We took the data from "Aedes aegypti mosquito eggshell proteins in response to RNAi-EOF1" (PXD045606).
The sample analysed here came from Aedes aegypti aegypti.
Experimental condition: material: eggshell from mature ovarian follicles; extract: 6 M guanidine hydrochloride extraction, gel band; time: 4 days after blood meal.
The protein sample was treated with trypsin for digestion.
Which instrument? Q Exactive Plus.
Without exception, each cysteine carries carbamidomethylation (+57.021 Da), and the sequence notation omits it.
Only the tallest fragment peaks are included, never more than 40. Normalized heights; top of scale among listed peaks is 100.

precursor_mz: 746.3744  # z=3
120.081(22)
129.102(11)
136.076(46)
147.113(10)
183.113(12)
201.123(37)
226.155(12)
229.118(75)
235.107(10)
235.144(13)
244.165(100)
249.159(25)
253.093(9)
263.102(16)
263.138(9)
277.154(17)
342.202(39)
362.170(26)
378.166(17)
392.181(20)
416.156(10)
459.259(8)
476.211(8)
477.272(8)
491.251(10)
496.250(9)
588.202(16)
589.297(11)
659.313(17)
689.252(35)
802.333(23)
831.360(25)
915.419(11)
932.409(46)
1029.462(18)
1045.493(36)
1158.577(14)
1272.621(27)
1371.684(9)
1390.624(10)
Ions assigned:
y1 +K	147.113
y2 +P	244.165
y4 +HD	496.250
y5 +Y	659.313
y7 +GD	831.360
y8 +T	932.409
y9 +L	1045.493
y10 +L	1158.577
y11 +N	1272.621
y12 +V	1371.684
b2 +ID	229.118
b3 +L	342.202
y1-H2O	129.102
y2-H2O	226.155
a2	201.123
internal DF-CO	235.107
internal YV-CO	235.144
internal LY-CO	249.159
internal HD	253.093
internal DF	263.102
internal YV	263.138
internal LY	277.154
internal VDF	362.170
internal YVD	378.166
internal DLY	392.181
internal DYH	416.156
internal DFVN	476.211
internal DLYV	491.251
imm F	120.081
imm Y	136.076
Suggested sequence: IDLYVDFVNLLTGDYHDPK (99%)
Modifications: none
Molecular formula: C104H153N23O32
Monoisotopic mass: 2236.1052 Da
Bond coverage: 12 of 18
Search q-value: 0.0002
Taxon: Aedes aegypti